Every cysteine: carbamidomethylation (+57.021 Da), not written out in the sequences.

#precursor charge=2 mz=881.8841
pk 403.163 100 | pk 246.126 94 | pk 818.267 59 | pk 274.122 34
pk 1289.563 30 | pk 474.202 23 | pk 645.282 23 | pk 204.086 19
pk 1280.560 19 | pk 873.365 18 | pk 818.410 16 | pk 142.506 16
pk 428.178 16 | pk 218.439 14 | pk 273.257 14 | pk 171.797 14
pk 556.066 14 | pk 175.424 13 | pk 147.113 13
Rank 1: CIEAPDEPEKCSAEK
Reliability: good
Formula: C71H115N19O29S2; Error: -0.7 ppm; Matched intensity: 61%; Bonds covered: 4 of 14; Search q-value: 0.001; Residues the ladder does not order: C1-I2, P5-E14
Peak labels:
y1 +K 147.11
y11 1289.56
y11²⁺ 645.28
b2 +CI 274.12
b3 +E 403.16
b4 +A 474.20
a2 246.13
precursor-NH3²⁺ 873.37

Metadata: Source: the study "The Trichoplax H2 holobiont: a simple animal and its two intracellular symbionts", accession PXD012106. Organism of origin: Trichoplax sp. H2. Proteins were cut into peptides with trypsin. How were the spectra acquired? On Q Exactive, using HCD.